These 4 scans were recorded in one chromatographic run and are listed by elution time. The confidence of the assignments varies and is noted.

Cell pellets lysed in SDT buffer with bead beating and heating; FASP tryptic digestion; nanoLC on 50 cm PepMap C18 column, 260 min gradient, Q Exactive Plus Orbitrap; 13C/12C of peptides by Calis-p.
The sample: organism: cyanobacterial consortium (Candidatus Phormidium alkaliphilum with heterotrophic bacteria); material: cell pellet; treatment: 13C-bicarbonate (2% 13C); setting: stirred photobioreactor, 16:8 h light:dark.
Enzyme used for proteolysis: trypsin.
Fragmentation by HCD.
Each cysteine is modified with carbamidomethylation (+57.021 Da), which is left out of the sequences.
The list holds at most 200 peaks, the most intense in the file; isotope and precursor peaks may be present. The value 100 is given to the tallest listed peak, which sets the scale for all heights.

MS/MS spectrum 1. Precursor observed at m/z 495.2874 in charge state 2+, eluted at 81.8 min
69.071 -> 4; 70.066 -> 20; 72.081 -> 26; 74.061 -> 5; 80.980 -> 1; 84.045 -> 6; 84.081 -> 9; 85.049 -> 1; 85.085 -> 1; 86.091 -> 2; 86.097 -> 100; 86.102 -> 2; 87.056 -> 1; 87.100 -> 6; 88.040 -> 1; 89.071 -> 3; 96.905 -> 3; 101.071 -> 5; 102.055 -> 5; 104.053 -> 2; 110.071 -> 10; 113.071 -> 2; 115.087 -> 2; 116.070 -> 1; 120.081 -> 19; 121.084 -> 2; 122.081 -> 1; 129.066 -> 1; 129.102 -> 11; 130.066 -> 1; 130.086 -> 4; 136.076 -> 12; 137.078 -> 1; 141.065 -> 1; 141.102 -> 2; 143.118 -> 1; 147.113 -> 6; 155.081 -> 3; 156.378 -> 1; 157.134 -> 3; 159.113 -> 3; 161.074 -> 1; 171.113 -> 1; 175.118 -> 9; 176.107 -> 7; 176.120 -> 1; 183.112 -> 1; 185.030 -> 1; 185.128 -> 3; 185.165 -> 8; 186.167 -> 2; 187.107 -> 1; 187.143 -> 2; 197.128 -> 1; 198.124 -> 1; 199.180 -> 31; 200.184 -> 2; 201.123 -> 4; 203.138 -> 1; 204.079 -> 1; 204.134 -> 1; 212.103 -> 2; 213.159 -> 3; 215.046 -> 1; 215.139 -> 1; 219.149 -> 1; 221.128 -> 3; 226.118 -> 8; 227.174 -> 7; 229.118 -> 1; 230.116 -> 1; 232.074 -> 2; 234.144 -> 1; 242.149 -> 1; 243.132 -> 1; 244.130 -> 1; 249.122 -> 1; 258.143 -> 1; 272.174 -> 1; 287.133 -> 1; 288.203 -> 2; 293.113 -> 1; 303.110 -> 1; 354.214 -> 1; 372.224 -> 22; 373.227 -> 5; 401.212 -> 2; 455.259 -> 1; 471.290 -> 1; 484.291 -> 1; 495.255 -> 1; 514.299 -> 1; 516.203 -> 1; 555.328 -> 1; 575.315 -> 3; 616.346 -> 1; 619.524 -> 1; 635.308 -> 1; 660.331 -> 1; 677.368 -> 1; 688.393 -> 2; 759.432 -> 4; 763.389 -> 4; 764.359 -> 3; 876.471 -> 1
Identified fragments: 147.11 -> y1 +K, 372.22 -> y3 +PQ, 471.29 -> y4 +V, 763.39 -> y6 +EY, 876.47 -> y7 +I, 227.17 -> b2 +II, 129.10 -> y1-H2O, 130.09 -> y1-NH3, 258.14 -> y2-NH3, 354.21 -> y3-H2O, 199.18 -> a2, 197.13 -> VP internal, 198.12 -> PQ-CO internal, 215.14 -> IE-CO internal, 226.12 -> PQ internal, 243.13 -> IE internal, 293.11 -> EY internal, 70.07 -> immonium P, 72.08 -> immonium V, 84.05 -> immonium E-H2O, 84.08 -> immonium K-NH3, 86.10 -> immonium L/I, 101.07 -> immonium Q, 102.06 -> immonium E, 136.08 -> immonium Y, 85.05 -> immonium E-H2O 13C, 85.09 -> immonium K-NH3 13C, 87.10 -> immonium L/I 13C, 137.08 -> immonium Y 13C, 200.18 -> a2 13C, 373.23 -> y3 13C
Possible sequences:
#1 IIEYVPQK (prob. 45%)
Neutral mass: 988.560 Da

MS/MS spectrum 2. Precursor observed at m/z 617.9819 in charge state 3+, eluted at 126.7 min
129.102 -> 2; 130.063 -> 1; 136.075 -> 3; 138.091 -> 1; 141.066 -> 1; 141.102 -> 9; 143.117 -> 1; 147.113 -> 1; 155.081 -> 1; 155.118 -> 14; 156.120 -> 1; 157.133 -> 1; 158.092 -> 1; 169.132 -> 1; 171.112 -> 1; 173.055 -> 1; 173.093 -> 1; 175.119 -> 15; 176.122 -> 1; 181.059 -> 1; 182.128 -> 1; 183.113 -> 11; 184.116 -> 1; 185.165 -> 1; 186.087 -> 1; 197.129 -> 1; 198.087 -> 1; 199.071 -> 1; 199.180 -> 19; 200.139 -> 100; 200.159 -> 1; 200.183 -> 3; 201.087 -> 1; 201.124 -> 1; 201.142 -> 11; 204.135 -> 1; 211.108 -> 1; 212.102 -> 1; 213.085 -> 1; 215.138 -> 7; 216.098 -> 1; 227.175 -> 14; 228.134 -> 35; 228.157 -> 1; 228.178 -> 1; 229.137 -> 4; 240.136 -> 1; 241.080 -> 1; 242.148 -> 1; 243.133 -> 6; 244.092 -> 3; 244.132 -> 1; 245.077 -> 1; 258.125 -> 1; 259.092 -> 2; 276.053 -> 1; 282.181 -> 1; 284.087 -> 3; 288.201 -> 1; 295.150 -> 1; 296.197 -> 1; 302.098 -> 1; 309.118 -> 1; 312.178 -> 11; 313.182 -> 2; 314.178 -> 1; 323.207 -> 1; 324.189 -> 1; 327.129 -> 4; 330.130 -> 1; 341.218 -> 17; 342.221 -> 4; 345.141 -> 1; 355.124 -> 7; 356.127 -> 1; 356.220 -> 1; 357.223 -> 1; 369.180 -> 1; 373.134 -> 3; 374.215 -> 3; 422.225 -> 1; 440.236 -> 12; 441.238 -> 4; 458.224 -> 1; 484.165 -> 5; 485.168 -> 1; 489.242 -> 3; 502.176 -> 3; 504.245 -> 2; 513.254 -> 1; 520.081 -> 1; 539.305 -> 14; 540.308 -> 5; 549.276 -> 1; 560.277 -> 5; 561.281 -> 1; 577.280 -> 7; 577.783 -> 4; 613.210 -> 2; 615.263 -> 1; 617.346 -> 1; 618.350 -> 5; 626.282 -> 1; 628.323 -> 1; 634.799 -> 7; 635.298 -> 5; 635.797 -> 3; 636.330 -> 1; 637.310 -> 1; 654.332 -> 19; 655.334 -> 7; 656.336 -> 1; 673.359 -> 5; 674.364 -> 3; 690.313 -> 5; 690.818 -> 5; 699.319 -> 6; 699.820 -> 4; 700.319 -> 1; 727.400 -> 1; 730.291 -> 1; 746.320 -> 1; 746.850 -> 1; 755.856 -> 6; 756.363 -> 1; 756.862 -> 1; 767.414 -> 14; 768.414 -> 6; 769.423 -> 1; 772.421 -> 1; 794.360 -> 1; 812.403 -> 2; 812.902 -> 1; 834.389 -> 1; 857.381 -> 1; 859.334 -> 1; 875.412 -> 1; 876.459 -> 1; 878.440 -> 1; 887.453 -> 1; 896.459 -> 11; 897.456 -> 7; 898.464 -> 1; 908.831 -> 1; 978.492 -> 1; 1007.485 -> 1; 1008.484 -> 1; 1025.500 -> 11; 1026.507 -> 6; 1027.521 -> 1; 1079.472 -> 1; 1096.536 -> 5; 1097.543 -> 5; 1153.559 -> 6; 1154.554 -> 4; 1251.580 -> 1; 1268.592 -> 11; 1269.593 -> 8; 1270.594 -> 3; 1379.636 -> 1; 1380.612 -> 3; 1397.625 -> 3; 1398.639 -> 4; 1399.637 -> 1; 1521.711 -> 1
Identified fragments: no assignments
Possible sequences: no reliable match
Neutral mass: 1850.924 Da

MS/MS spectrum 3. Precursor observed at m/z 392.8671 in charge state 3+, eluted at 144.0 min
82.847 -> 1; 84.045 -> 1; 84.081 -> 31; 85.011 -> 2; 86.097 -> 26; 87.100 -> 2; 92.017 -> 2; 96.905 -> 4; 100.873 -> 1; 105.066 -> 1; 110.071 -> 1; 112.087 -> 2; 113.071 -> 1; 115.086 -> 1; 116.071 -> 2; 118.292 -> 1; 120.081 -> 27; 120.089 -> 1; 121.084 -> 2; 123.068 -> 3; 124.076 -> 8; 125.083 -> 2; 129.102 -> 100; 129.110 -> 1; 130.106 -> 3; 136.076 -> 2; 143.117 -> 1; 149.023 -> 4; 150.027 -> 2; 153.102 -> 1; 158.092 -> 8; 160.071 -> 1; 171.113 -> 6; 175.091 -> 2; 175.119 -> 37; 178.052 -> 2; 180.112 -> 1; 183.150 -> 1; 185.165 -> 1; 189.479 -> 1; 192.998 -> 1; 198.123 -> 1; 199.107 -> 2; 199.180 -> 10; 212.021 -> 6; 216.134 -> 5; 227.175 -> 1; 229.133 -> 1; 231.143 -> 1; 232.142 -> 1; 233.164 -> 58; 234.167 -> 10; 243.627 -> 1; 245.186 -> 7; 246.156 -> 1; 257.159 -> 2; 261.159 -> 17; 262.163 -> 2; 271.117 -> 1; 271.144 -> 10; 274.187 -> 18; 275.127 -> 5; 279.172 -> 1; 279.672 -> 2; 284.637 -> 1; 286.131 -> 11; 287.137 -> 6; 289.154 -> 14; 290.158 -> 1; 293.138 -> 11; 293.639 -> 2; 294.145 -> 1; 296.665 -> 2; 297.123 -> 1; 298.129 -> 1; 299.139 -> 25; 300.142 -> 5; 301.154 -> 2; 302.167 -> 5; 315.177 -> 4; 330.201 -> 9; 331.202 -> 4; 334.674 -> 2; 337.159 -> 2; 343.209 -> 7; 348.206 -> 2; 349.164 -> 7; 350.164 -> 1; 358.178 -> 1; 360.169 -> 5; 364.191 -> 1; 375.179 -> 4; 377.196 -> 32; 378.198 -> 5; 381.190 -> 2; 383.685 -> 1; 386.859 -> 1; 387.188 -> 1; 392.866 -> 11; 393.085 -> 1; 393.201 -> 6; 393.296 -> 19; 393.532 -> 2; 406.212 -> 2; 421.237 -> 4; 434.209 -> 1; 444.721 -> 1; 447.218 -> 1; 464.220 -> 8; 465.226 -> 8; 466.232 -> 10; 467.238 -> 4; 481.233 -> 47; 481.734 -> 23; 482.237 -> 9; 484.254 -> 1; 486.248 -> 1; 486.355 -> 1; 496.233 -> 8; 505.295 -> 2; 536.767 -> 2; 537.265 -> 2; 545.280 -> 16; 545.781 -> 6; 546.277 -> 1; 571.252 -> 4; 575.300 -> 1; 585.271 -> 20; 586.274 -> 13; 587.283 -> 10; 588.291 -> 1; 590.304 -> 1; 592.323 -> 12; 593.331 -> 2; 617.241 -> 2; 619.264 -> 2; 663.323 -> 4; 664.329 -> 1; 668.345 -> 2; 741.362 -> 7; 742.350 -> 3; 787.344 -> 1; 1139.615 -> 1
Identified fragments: no assignments
Possible sequences: no confident match
Neutral mass: 1175.579 Da

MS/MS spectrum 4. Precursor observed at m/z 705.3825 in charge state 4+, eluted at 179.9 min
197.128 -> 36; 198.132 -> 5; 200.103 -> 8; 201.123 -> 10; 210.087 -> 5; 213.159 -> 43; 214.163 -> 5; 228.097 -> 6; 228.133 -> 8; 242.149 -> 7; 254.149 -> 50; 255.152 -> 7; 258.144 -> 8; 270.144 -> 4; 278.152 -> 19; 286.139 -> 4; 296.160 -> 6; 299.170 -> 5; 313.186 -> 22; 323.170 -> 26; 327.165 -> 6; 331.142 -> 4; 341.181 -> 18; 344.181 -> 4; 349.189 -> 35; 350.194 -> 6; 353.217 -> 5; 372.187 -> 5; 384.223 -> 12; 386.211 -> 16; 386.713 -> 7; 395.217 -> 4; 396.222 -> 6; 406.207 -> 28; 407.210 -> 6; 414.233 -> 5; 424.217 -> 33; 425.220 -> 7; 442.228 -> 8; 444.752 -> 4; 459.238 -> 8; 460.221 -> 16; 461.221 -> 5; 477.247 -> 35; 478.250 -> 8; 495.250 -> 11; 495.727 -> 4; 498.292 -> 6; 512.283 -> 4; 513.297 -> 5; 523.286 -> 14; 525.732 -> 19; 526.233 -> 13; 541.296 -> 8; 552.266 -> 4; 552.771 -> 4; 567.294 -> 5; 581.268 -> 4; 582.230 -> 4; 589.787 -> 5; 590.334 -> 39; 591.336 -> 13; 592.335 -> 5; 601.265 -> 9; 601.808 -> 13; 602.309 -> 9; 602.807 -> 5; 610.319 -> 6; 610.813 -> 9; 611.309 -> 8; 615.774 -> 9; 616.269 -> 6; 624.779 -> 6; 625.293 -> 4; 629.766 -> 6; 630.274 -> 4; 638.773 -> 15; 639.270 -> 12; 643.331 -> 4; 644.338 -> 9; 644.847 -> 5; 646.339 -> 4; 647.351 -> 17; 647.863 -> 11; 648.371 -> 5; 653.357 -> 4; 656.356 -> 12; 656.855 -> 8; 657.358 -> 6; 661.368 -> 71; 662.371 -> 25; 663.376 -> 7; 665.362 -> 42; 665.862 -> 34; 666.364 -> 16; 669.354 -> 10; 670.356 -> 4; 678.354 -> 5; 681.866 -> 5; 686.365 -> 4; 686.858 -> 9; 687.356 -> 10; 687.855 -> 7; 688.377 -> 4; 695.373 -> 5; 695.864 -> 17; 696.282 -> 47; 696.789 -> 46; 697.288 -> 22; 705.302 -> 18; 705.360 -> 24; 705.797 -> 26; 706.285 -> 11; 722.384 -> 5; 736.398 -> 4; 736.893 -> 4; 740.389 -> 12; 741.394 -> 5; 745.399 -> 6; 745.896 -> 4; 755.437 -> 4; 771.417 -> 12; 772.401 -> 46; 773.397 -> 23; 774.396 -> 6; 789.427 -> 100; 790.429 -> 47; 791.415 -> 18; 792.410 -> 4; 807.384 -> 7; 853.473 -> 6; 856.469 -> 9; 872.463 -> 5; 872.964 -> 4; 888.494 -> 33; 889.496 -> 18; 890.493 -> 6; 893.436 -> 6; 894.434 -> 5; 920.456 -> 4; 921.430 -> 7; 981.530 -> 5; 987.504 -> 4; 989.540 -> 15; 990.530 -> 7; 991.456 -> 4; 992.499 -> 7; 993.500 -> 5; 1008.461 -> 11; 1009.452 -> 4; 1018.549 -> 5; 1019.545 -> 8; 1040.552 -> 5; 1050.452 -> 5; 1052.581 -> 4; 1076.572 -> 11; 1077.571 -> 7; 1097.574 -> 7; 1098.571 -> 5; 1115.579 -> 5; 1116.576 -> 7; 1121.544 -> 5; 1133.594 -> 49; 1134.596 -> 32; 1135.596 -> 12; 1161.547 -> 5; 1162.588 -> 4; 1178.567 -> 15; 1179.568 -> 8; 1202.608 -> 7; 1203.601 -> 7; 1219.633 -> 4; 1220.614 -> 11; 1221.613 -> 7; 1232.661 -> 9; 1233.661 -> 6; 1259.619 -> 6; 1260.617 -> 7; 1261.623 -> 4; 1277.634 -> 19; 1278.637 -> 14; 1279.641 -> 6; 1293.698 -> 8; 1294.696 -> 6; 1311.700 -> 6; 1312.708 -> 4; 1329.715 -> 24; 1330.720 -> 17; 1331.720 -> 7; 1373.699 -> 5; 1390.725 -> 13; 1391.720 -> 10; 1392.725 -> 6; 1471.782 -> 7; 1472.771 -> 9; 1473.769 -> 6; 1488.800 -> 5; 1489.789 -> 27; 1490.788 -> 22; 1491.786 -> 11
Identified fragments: no assignments
Possible sequences: no reliable match
Neutral mass: 2817.501 Da